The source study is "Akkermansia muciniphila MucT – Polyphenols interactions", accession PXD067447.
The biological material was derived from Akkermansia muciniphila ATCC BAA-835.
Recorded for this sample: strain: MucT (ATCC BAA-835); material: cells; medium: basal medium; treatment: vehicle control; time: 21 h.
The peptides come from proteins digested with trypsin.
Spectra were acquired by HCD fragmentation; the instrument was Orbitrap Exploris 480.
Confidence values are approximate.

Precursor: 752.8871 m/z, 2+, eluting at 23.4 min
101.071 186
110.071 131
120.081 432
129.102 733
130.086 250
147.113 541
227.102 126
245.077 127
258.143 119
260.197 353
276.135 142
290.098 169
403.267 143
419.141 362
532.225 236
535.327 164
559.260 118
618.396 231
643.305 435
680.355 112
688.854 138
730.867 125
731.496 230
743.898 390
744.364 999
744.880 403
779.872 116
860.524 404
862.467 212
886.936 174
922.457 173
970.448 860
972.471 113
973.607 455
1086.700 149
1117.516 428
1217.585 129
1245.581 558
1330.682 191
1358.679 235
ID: RELEDTPEFQIK - confident
Mods: none
Calculated mass: 1503.7569 Da
Error: +1.8 ppm
Matched intensity: 50%
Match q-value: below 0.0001
Taxon: Akkermansia muciniphila
Order not shown by the fragments: R1-D5, T6-E8
Peak identities: [(101.071, "immonium Q"), (120.081, "immonium F"), (129.102, "y1-18"), (130.086, "y1-17"), (147.113, "y1"), (227.102, "internal PE"), (245.077, "internal ED"), (260.197, "y2"), (276.135, "internal FQ"), (535.327, "y4"), (559.260, "b9^2"), (643.305, "b5"), (862.467, "y7"), (970.448, "b8"), (1117.516, "b9"), (1217.585, "a10"), (1245.581, "b10")]